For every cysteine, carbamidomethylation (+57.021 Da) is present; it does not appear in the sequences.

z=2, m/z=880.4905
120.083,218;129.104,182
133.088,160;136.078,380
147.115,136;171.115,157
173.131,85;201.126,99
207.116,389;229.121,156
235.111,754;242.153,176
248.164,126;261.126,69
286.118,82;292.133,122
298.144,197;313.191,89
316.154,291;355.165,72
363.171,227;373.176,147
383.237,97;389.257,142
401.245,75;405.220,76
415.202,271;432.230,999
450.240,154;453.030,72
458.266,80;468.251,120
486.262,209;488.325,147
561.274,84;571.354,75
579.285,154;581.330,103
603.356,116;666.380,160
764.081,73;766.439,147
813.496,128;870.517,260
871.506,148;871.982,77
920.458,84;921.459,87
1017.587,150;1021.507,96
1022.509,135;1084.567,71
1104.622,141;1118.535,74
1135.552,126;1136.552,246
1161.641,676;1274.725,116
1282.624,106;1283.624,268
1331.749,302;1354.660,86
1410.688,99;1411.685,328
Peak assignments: 147.115 = y1 +K; 389.257 = y3 +NK; 488.325 = y4 +V; 603.356 = y5 +D; 813.496 = y7 +PI; 870.517 = y8 +G; 1017.587 = y9 +F; 1104.622 = y10 +S; 1161.641 = y11 +G; 581.330 = y11^2; 1274.725 = y12 +I; 1331.749 = y13 +G; 666.380 = y13^2; 766.439 = y15^2 +SI; 229.121 = b2 +LD; 316.154 = b3 +S; 486.262 = b5 +IG; 129.104 = y1-H2O; 298.144 = b3-H2O; 468.251 = b5-H2O; 201.126 = a2; 458.266 = a5; 871.982 = p-NH3^2; 292.133 = internal GSF; 373.176 = internal DSIG; 405.220 = internal IGSF; 120.083 = Imm-F
Leading candidate: LDSIGIGSFGPIDVNKK
Posterior probability: 90%
Alternative assignments: none
Modified residues: none
Calculated monoisotopic mass: 1758.9516 Da
Precursor error: +8.4 ppm
Cleavages seen: 13 of 16
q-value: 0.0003
Taxon: Carnobacterium maltaromaticum
Order not shown by the fragments: L1-D2, P11-I12, N15-K16

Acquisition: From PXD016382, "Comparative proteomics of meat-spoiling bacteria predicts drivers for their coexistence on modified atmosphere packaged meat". Experimental condition: material: bacterial cells; medium: meat simulation medium; time: exponential growth phase. For digestion, trypsin was used. How were the spectra acquired? On Q Exactive HF-X, using HCD.